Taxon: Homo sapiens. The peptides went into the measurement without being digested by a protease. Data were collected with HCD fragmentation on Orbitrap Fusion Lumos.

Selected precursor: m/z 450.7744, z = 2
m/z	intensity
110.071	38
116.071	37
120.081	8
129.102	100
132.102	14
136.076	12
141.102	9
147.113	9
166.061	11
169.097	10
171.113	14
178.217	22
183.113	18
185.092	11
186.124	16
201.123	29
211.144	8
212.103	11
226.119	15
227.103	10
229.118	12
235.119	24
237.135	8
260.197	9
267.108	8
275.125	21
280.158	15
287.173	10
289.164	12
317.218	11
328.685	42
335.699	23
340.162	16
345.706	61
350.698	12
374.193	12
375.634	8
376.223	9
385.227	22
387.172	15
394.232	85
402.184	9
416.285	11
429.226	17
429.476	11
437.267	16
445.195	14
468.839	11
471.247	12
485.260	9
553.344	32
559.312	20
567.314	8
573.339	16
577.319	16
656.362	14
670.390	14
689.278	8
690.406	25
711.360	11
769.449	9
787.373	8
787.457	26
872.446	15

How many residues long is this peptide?
Number of residues: 8.

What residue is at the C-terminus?
Leucine or isoleucine (L/I)

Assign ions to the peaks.
immonium H at 110.071 | y1 at 132.102 | b2 at 211.144 | y2 at 260.197 | y3 at 317.218 | y6++ at 345.706 | internal HHV at 374.193 | b7-H2O++ at 376.223 | b7++ at 385.227 | y7++ at 394.232 | y4 at 416.285 | internal PHHV at 471.247 | b4 at 485.260 | y5 at 553.344 | internal PHHVGK at 656.362 | y6 at 690.406 | b7 at 769.449 | y7 at 787.457

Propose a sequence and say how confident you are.
LPHHVGKI (confidence 0.99)

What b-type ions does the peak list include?
b2, b4 and b7.

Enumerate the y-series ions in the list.
y1, y2, y3, y4, y5, y6 and y7.

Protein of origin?
Cadherin-5 (CDH5, P33151), residues 64 to 71.